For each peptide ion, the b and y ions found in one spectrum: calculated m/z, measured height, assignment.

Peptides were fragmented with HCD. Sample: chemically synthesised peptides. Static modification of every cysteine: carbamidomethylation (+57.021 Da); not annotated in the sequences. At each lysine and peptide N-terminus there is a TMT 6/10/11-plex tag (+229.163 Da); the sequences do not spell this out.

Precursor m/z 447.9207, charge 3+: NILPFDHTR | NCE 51
175.119:14 (y1)
276.167:5 (y2)
344.213:100 (b1)
413.226:11 (y3)
457.297:18 (b2)
528.253:1 (y4)
570.381:2 (b3)

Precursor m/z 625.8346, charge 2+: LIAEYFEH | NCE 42
156.077:100 (y1)
285.119:8 (y2)
343.254:43 (b1)
432.188:3 (y3)
456.338:36 (b2)
527.375:35 (b3)
656.418:87 (b4)
819.481:26 (b5)
966.550:5 (b6)
1095.592:5 (b7)

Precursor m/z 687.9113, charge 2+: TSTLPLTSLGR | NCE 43
175.119:44 (y1)
232.140:12 (y2)
331.218:24 (b1)
345.224:10 (y3)
418.250:23 (b2)
432.257:12 (y4)
519.298:65 (b3)
533.304:10 (y5)
632.382:100 (b4)
646.388:3 (y6)
729.434:5 (b5)
743.441:37 (y7)
842.518:13 (b6)
856.525:9 (y8)
943.566:3 (b7)
957.573:8 (y9)
1030.598:3 (b8)
1044.605:15 (y10)

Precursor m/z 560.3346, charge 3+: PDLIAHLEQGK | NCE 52
376.276:9 (y1)
433.297:18 (y2)
442.250:100 (b2)
555.334:56 (b3)
561.356:6 (y3)
668.418:31 (b4)
690.398:5 (y4)
739.455:18 (b5)
803.482:2 (y5)

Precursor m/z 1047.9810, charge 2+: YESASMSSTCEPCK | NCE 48
376.276:49 (y1)
393.234:84 (b1)
522.276:100 (b2)
536.306:27 (y2)
609.308:74 (b3)
633.359:54 (y3)
680.345:44 (b4)
762.402:5 (y4)
767.377:52 (b5)
898.418:9 (b6)
985.450:9 (b7)
1072.482:3 (b8)

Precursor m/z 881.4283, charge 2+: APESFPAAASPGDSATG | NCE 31
177.087:8 (y2)
301.207:20 (b1)
527.303:12 (b3)
604.257:89 (y7)
614.335:14 (b4)
691.289:26 (y8)
761.403:76 (b5)
858.456:6 (b6)
929.493:29 (b7)
1000.530:47 (b8)
1071.567:67 (b9)
1158.599:100 (b10)
1427.700:3 (b13)

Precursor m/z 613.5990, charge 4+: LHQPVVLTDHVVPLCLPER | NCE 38
175.119:10 (y1)
240.660:7 (b2(2+))
304.690:50 (b3(2+))
343.254:22 (b1)
353.216:9 (b4(2+))
401.214:17 (y3)
402.750:33 (b5(2+))
407.225:1 (y10(3+))
442.737:11 (y7(2+))
452.284:24 (b6(2+))
457.264:15 (b10(3+))
480.313:58 (b2)
490.287:1 (b11(3+))
508.826:10 (b7(2+))
514.298:8 (y4)
559.350:3 (b8(2+))
608.372:52 (b3)
616.864:34 (b9(2+))
674.329:21 (y5)
685.393:15 (b10(2+))
718.372:1 (y12(2+))
734.927:4 (b11(2+))
774.914:2 (y13(2+))
784.462:2 (b12(2+))
787.413:10 (y6)
804.493:5 (b5)
824.448:3 (y14(2+))
884.466:100 (y7)
903.561:4 (b6)
922.509:3 (y16(2+))
983.534:27 (y8)
1016.645:1 (b7)
1082.603:8 (y9)
1219.662:3 (y10)
1232.720:7 (b9)
1435.736:2 (y12)

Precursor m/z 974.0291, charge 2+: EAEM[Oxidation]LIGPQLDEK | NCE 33
359.213:43 (b1)
376.276:43 (y1)
430.250:26 (b2)
479.774:2 (y6(2+))
505.318:97 (y2)
508.285:1 (y7(2+))
559.292:48 (b3)
620.345:27 (y3)
706.328:24 (b4)
733.429:15 (y4)
819.412:34 (b5)
932.496:35 (b6)
958.541:40 (y6)
989.518:14 (b7)
1015.562:100 (y7)
1128.646:25 (y8)
1214.629:2 (b9)
1241.730:9 (y9)
1327.713:1 (b10)
1388.766:2 (y10)
1442.740:3 (b11)
1571.782:1 (b12)
1588.845:1 (y12)

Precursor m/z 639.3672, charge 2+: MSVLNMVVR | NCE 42
175.119:70 (y1)
274.187:9 (y2)
361.211:16 (b1)
373.256:5 (y3)
448.243:27 (b2)
504.296:6 (y4)
547.311:43 (b3)
618.339:7 (y5)
660.395:40 (b4)
731.423:10 (y6)
774.438:100 (b5)
830.492:8 (y7)
905.479:40 (b6)
917.524:28 (y8)
1004.547:10 (b7)

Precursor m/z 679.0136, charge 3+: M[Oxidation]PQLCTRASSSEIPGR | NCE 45
165.100:2 (y3(2+))
175.119:100 (y1)
232.140:9 (y2)
329.193:89 (y3)
377.206:18 (b1)
442.277:63 (y4)
530.281:9 (y10(2+))
571.320:9 (y5)
580.805:6 (y11(2+))
602.317:7 (b3)
658.352:23 (y6)
660.820:3 (y12(2+))
689.344:2 (b10(2+))
715.401:6 (b4)
717.362:6 (y13(2+))
745.384:21 (y7)
781.391:4 (y14(2+))
797.382:2 (b12(2+))
829.918:30 (y15(2+))
832.416:33 (y8)
903.453:42 (y9)

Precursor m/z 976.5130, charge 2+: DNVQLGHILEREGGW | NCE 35
205.097:5 (y1)
262.119:3 (y2)
345.197:91 (b1)
459.240:80 (b2)
497.269:68 (b7(2+))
553.811:28 (b8(2+))
558.308:61 (b3)
604.284:51 (y5)
610.353:15 (b9(2+))
674.875:17 (b10(2+))
686.367:100 (b4)
733.326:17 (y6)
752.925:20 (b11(2+))
799.451:38 (b5)
804.418:8 (y14(2+))
817.447:21 (b12(2+))
845.957:13 (b13(2+))
846.410:35 (y7)
856.473:53 (b6)
874.468:22 (b14(2+))
959.495:33 (y8)
993.531:43 (b7)
1096.553:23 (y9)
1106.616:18 (b8)
1153.575:69 (y10)
1219.700:10 (b9)
1266.659:38 (y11)
1348.742:9 (b10)
1394.718:35 (y12)
1493.786:14 (y13)
1607.829:27 (y14)

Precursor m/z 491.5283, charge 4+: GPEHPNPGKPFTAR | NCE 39
175.119:11 (y1)
246.156:1 (y2)
287.192:11 (b1)
296.166:4 (y5(2+))
325.677:18 (b4(2+))
347.204:3 (y3)
368.224:4 (y8(3+))
374.203:1 (b5(2+))
384.244:2 (b2)
431.224:6 (b6(2+))
438.589:1 (y10(3+))
458.263:1 (b9(3+))
474.795:4 (y6(2+))
494.272:3 (y4)
503.306:11 (y7(2+))
513.287:67 (b3)
551.832:100 (y8(2+))
591.325:21 (y5)
608.854:19 (y9(2+))
650.346:30 (b4)
657.380:15 (y10(2+))
1102.657:2 (y8)

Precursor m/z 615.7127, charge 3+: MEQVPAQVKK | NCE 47
361.211:39 (b1)
367.270:3 (y2(2+))
376.276:44 (y1)
416.805:3 (y3(2+))
480.834:6 (y4(2+))
490.253:69 (b2)
516.352:4 (y5(2+))
564.879:22 (y6(2+))
614.413:2 (y7(2+))
618.312:100 (b3)
717.380:31 (b4)
733.534:12 (y2)
832.602:5 (y3)
885.470:5 (b6)
960.661:3 (y4)
1013.529:4 (b7)
1031.698:3 (y5)
1112.597:1 (b8)
1128.750:14 (y6)
1227.819:1 (y7)